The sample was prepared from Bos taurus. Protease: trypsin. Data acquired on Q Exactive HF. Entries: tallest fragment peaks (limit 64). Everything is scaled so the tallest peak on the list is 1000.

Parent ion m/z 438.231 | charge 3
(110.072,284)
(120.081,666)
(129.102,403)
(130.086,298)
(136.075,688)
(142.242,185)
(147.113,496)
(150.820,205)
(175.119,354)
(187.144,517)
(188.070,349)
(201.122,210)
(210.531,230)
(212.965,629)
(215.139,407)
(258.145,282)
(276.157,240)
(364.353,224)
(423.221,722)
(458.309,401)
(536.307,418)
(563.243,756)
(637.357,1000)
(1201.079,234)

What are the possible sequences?
1) LGYNDITIFEK - 99%

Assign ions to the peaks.
120.081 is imm. F | 129.102 is y1-H2O | 130.086 is y1-NH3 | 136.075 is imm. Y | 147.113 is y1 | 187.144 is internal-IT-CO | 215.139 is internal-IT | 258.145 is y2-H2O | 276.157 is y2 | 423.221 is y3 | 536.307 is y4 | 563.243 is b5 | 637.357 is y5